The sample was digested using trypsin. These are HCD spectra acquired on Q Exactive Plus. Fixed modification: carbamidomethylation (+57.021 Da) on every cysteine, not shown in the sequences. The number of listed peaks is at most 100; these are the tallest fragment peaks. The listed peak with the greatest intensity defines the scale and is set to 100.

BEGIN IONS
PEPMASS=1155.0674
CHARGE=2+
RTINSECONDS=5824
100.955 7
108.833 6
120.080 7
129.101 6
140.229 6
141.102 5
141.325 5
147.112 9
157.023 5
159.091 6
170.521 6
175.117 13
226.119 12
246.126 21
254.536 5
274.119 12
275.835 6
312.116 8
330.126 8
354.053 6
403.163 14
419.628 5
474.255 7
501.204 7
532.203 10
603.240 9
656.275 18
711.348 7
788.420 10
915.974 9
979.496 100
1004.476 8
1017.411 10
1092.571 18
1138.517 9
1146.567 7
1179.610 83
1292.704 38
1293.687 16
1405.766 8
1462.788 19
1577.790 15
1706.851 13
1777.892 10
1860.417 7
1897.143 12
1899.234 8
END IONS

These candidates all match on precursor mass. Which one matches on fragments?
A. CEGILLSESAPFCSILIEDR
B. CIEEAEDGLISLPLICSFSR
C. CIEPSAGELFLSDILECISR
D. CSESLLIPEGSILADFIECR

B; CIEEAEDGLISLPLICSFSR.

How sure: probable
Fragment matches: {"immonium F": 120.080, "y1+": 175.117, "a2+": 246.126, "b2+": 274.119, "int. EEA-H2O": 312.116, "int. EEA": 330.126, "b3+": 403.163, "b4+": 532.203, "b5+": 603.240, "y5+": 656.275, "y8+": 979.496, "b9+": 1017.411, "y9+": 1092.571, "y10+": 1179.610, "y11+": 1292.704, "y12+": 1405.766, "y13+": 1462.788, "y14+": 1577.790, "y15+": 1706.851, "y16+": 1777.892}